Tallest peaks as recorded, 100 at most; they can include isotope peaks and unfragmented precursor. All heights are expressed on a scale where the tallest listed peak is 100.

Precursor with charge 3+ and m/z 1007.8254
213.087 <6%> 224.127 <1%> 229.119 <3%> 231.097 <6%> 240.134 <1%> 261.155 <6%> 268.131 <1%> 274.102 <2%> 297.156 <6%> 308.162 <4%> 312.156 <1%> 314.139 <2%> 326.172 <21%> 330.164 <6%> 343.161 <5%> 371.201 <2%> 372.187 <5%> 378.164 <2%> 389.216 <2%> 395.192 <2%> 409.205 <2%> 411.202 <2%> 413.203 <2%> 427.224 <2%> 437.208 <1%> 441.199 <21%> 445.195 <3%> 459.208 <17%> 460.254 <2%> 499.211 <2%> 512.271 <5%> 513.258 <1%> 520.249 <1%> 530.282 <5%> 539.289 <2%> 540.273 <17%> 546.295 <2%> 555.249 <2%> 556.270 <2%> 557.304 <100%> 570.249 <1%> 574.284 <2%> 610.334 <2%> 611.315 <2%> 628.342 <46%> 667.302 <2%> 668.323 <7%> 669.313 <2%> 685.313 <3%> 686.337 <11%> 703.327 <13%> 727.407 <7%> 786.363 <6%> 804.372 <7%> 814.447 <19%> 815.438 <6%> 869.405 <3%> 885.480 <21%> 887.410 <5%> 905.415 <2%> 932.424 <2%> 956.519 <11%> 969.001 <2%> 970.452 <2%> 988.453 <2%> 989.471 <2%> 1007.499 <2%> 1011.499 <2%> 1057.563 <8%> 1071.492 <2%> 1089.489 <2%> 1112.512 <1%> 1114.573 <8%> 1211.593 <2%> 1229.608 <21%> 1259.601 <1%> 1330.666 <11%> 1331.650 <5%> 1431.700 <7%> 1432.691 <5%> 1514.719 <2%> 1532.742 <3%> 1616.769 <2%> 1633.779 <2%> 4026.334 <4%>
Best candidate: ETIDVQPLDTFETTTTN[Deamidated]GTAASVAPAQNK, near certain
Mods: deamidation on N17; Elemental formula: C128H205N33O51; Explained intensity: 80%; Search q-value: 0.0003
Fragment assignments:
213.087 b2-H2O
229.119 internal ID
231.097 b2
240.134 internal APA
261.155 y2
274.102 internal TN[Deamidated]G
297.156 internal PAQ
312.156 internal TID-H2O
326.172 b3-H2O
330.164 internal TID
343.161 internal DVQ
371.201 y3-H2O
372.187 y3-NH3
378.164 internal TFE
389.216 y3
441.199 b4-H2O
459.208 b4
460.254 y4
540.273 b5-H2O
557.304 y5
574.284 internal PLDTF
611.315 y6-NH3
628.342 y6
668.323 b6-H2O
669.313 b6-NH3
686.337 b6
703.327 internal PLDTFE
727.407 y7
814.447 y8
885.480 y9
956.519 y10
1011.499 b9
1057.563 y11
1114.573 y12
1211.593 y13-H2O
1229.608 y13
1259.601 b11
1330.666 y14
1431.700 y15
1514.719 y16-H2O
1532.742 y16
1616.769 y17-NH3
1633.779 y17

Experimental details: Sample from Verticillium dahliae JR2. Sample details: strain: JR2; material: mycelium; medium: potato dextrose medium; time: 72 h growth; extract: GFP-Trap affinity pull-down. The proteins underwent trypsin digestion. Acquisition instrument: Q Exactive HF. Note that fragments of known charge are reported as if singly charged.